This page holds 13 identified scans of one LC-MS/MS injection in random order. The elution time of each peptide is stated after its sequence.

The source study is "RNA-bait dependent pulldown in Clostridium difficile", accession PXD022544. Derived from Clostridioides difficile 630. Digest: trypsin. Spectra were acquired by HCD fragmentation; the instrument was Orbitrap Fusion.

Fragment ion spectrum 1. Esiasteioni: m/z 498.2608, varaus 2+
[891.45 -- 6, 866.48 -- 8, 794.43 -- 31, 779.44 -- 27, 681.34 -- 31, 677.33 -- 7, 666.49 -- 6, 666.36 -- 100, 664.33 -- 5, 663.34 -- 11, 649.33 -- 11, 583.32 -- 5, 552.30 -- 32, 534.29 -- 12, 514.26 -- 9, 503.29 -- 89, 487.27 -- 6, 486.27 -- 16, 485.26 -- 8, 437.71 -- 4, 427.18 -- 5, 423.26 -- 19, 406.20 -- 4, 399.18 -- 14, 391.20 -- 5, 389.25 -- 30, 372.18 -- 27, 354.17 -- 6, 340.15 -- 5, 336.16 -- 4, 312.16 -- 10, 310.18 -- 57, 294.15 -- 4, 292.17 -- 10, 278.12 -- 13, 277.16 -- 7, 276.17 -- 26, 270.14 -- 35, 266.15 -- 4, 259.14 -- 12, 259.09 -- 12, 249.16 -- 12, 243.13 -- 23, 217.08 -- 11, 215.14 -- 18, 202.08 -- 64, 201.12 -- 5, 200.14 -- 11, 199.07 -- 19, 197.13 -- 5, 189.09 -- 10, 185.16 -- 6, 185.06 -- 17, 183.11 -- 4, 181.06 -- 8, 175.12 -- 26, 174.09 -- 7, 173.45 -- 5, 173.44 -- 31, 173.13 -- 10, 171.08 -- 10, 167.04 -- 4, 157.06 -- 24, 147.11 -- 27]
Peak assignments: y_1 +R 175.12; y_2 +T 276.17; y_3 +I 389.25; y_4 +N 503.29; y_5 +Y 666.36; y_6 +L 779.44; y_7 +S 866.48; b_2 +ES 217.08; y_2-NH3 259.14; y_4-NH3 486.27; y_5-NH3 649.33; b_2-H2O 199.07; b_3-H2O 312.16; a_2 189.09; internal-LYN 391.20
Best candidate: ESLYNITR - firm, 99%
RT (min): 25.4

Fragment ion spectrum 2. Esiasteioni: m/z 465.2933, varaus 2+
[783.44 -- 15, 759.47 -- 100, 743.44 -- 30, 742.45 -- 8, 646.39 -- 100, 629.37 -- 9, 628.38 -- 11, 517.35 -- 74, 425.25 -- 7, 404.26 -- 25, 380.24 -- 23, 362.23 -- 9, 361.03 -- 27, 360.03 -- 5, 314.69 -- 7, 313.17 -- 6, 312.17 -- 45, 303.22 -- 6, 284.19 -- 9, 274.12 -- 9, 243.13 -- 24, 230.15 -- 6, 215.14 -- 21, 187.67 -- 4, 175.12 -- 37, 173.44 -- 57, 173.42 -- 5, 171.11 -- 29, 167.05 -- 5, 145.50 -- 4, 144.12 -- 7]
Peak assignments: y_1 +R 175.12; y_2 +K 303.22; y_3 +T 404.26; y_4 +L 517.35; y_5 +E 646.39; y_6 +L 759.47; y_6^2 380.24; b_2 +GI 171.11; b_3 +L 284.19; y_5-H2O 628.38; y_5-H2O^2 314.69; y_6-NH3 742.45; internal-LT 215.14; internal-TK 230.15; internal-LE 243.13
Best candidate: GILELTKR - firm, 99%
RT (min): 24.9

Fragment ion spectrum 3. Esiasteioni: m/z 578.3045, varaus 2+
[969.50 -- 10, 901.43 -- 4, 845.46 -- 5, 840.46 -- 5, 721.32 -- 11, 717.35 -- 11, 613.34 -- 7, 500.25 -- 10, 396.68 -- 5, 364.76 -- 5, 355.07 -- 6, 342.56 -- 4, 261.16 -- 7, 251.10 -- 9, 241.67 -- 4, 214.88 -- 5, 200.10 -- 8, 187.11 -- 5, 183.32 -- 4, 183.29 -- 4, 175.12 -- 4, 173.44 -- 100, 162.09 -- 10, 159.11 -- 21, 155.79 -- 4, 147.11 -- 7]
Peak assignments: y_1 +K 147.11; y_4 +HDT 500.25; y_5 +I 613.34; y_8 +GAV 840.46; y_9 +E 969.50; b_2 +SV 187.11; a_2 159.11
Best candidate: SVEGAVIHDTK - firm, 99%
RT (min): 20.0

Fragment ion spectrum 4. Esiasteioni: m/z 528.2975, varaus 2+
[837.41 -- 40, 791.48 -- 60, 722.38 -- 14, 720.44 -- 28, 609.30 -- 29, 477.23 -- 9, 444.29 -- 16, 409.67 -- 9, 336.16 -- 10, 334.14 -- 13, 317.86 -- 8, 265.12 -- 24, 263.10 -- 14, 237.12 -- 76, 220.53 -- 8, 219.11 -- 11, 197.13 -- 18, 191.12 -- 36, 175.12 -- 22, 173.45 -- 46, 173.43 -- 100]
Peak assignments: y_1 +R 175.12; y_4 +VGL 444.29; y_6 +YL 720.44; y_7 +A 791.48; b_2 +TY 265.12; b_3 +A 336.16; a_2 237.12
Best candidate: TYAYLVGLR - firm, 99%
Probable co-eluting peptide: AFDITFADR (2+, m/z 528.26): b_2 219.11; b_3 334.14; y_5 609.30; y_6 722.38; y_7 837.41
RT (min): 30.6

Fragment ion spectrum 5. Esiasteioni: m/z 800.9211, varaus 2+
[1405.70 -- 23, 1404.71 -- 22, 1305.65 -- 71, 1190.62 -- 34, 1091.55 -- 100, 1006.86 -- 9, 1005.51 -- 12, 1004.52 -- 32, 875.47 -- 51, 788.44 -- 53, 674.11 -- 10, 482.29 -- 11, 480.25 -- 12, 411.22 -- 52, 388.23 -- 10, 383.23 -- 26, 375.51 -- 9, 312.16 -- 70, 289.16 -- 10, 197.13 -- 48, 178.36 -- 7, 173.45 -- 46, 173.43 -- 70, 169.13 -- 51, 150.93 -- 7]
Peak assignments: y_2 +NR 289.16; y_3 +V 388.23; y_7 788.44; y_8 +S 875.47; y_9 +E 1004.52; y_10 +S 1091.55; y_11 +V 1190.62; y_12 +D 1305.65; y_13 +V 1404.71; b_2 +VP 197.13; b_4 +VD 411.22; a_2 169.13; a_4 383.23; internal-PVD 312.16
Best candidate: VPVDVSESPGFVVNR - firm, 99%
RT (min): 28.2

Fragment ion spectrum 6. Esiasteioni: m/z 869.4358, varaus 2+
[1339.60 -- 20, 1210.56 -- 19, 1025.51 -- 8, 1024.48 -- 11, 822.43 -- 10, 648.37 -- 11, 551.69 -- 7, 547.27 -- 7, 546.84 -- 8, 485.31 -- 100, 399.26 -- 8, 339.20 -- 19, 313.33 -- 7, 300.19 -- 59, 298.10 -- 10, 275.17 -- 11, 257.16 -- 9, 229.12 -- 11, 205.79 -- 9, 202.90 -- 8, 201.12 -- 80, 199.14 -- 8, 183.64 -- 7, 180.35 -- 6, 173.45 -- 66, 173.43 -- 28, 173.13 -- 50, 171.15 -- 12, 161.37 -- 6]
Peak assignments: y_2 +QK 275.17; y_4 +PL 485.31; y_5 +Y 648.37; y_7 +SS 822.43; y_11 1210.56; y_12 +E 1339.60; b_2 +SI 201.12; b_3 +V 300.19; b_4 +V 399.26; y_2-H2O 257.16; a_2 173.13; internal-VV-CO 171.15; internal-VV 199.14; internal-VE 229.12; internal-PLQ 339.20
Best candidate: SIVVEGESDSSYPLQK - good, 90%
RT (min): 25.8

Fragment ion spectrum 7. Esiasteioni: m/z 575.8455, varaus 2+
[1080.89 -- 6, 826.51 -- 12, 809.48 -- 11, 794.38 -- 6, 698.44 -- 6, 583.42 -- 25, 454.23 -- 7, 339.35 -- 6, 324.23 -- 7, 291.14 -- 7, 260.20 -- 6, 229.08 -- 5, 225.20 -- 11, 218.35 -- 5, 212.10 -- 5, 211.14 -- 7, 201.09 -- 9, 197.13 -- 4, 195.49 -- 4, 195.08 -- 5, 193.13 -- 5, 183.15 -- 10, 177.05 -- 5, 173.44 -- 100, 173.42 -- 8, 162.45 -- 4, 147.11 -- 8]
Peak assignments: y_1 +K 147.11; y_2 +L 260.20; y_5 +PLI 583.42; y_6 +D 698.44; y_7 +Q 826.51; b_2 +NP 212.10; y_7-NH3 809.48; b_2-NH3 195.08; internal-PLI 324.23; internal-PLQD 454.23
Best candidate: NPLQDPLILK - firm, 99%
RT (min): 31.2

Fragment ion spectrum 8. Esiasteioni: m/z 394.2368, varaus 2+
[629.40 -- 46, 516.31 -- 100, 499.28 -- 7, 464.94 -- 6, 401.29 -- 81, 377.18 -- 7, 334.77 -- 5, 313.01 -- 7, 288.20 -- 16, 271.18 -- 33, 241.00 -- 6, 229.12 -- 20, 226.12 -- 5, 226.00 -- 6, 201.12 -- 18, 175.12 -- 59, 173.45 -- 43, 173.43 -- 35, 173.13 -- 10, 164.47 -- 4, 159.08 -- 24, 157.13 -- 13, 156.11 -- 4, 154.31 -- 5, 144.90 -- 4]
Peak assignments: y_1 +R 175.12; y_2 +L 288.20; y_3 +I 401.29; y_4 +D 516.31; y_5 +I 629.40; b_2 +SA 159.08; y_2-NH3 271.18; y_4-NH3 499.28; internal-ID-CO 201.12; internal-ID 229.12
Best candidate: SAIDILR - firm, 99%
RT (min): 28.1

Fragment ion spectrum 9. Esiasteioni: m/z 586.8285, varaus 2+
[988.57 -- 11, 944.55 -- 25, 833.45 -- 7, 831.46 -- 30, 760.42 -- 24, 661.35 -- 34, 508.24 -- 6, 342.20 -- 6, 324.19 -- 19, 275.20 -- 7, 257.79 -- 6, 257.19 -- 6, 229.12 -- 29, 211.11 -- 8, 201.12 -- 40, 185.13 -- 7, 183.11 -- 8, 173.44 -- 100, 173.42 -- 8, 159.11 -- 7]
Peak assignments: y_2 +KK 275.20; y_6 661.35; y_7 +V 760.42; y_8 +A 831.46; y_9 +L 944.55; b_2 +EV 229.12; b_3 +L 342.20; y_2-H2O 257.19; b_2-H2O 211.11; b_3-H2O 324.19; a_2 201.12; internal-LA 185.13
Best candidate: EVLAVGEEAKK - firm, 99%
RT (min): 20.4

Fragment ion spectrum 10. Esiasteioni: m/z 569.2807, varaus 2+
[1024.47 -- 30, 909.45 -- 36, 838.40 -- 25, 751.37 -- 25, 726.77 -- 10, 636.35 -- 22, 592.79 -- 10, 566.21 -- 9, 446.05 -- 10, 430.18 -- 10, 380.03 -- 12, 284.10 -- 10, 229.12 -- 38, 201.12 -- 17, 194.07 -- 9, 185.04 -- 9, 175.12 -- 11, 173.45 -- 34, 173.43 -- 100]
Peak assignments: y_1 +R 175.12; y_5 636.35; y_6 +D 751.37; y_7 +S 838.40; y_8 +A 909.45; y_9 +D 1024.47; b_2 +ID 229.12; a_2 201.12
Best candidate: IDASDAYNLR - firm, 99%
RT (min): 24.8

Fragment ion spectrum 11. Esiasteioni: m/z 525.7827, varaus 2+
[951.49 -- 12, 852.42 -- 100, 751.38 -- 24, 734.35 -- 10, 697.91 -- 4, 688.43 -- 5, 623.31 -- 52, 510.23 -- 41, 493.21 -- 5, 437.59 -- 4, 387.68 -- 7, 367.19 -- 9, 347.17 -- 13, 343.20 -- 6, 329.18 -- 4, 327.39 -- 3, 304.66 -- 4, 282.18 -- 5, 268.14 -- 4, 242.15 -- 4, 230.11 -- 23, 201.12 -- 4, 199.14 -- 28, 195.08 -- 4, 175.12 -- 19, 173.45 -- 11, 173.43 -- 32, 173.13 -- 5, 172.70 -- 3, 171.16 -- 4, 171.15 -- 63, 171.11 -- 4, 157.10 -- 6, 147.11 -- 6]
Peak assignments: y_1 +R 175.12; y_3 +GD 347.17; y_4 +Y 510.23; y_5 +L 623.31; y_6 +Q 751.38; y_7 +T 852.42; y_8 +V 951.49; b_2 +VV 199.14; y_4-NH3 493.21; y_6-NH3 734.35; y_6-H2O^2 367.19; b_3-H2O 282.18; a_2 171.15; internal-VT-CO 173.13; internal-VT 201.12; internal-TQ 230.11; internal-VTQ 329.18; internal-TQL 343.20
Best candidate: VVTQLYGDR - firm, 99%
RT (min): 23.2

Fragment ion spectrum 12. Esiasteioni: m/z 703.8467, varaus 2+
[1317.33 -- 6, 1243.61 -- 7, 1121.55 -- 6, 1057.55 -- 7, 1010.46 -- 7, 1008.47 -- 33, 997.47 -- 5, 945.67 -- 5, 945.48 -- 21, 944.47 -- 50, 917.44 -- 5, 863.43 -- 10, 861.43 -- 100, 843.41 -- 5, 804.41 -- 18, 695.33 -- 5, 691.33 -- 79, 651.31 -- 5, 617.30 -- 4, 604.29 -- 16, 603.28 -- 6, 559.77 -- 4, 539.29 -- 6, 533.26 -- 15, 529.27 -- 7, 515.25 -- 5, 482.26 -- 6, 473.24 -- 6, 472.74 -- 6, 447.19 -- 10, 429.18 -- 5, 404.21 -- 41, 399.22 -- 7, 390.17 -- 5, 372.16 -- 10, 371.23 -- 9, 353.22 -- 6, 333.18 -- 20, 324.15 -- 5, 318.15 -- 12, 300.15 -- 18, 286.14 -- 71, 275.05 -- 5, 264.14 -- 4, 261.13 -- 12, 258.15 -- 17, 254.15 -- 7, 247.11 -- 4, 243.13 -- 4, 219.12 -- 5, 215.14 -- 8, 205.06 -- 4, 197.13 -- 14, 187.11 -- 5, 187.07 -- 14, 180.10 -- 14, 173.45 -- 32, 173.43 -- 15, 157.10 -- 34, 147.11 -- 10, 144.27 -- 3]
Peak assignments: y_1 +K 147.11; y_3 +GE 333.18; y_4 +A 404.21; y_5 +E 533.26; y_6 +A 604.29; y_7 +S 691.33; y_8 +I 804.41; y_9 +G 861.43; y_10 +M[+15.9949] 1008.47; y_11 +I 1121.55; b_2 +VG 157.10; b_3 +E 286.14; b_4 +I 399.22; b_6 +M[+15.9949]G 603.28; y_5-H2O 515.25; y_9-H2O 843.41; y_10-CH4SO 944.47; y_11-CH4SO 1057.55; y_13-CH4SO 1243.61; b_5-CH4SO 482.26; a_3 258.15; a_4 371.23; parent-NH3^2 695.33; internal-GE 187.07; internal-M[+15.9949]G 205.06; internal-EI-CO 215.14; internal-EI 243.13; internal-IM[+15.9949] 261.13; internal-GEI 300.15; internal-IM[+15.9949]G 318.15; internal-EIM[+15.9949]-H2O 372.16; internal-EIM[+15.9949] 390.17; internal-GEIM[+15.9949] 447.19
Best candidate: VGEIM[+15.9949]GISAEAGEK - firm, 99%
RT (min): 24.0

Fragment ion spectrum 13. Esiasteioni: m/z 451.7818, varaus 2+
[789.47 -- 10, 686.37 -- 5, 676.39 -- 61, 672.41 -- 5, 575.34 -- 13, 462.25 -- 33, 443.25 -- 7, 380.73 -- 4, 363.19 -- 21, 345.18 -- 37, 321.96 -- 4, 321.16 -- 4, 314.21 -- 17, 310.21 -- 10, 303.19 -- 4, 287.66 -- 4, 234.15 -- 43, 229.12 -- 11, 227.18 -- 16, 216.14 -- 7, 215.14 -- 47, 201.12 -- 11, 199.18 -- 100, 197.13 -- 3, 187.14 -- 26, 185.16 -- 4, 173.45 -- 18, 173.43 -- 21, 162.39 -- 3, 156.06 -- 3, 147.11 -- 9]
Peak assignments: y_1 +K 147.11; y_2 +S 234.15; y_3 +E 363.19; y_4 +V 462.25; y_5 +L 575.34; y_6 +T 676.39; y_7 +I 789.47; b_2 +LI 227.18; y_2-H2O 216.14; y_3-H2O 345.18; b_3-H2O 310.21; a_2 199.18; internal-IT-CO 187.14; internal-IT-H2O 197.13; internal-VE-CO 201.12; internal-IT 215.14; internal-VE 229.12; internal-TLV 314.21; internal-TLVE 443.25
Best candidate: LITLVESK - firm, 99%
RT (min): 26.8